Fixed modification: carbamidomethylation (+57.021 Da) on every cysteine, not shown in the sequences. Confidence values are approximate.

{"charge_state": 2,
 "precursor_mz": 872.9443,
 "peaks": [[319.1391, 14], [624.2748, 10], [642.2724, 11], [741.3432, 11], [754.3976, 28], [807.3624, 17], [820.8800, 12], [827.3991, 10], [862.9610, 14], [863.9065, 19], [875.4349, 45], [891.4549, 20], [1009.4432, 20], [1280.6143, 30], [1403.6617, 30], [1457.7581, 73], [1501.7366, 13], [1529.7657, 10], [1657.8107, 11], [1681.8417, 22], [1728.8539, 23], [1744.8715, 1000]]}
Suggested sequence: ASEPQEVLHIGSAHNR
Chance of being right: 90%
Error: +5.0 ppm
Cleavages seen: 5 of 15
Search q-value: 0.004
Observed mass: 1743.874 Da
Specificity: one end was not made by the enzyme
Order taken from the database: A1-E3, P4-E6, I10-R16
Matched peaks: precursor (1744.8715); y13 (1457.7581); y7 (754.3976); y8 (891.4549); b7 (741.3432); b6 (642.2724)

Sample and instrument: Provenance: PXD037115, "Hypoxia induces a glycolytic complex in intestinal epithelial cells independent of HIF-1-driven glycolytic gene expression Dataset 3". The origin of the sample is Homo sapiens. Recorded for this sample: strain: Caco-2; material: cells. The peptides come from proteins digested with trypsin. Mass spectrometer used: Q Exactive. Multiply charged fragments may be listed at their singly charged m/z, since the data were charge-deconvoluted.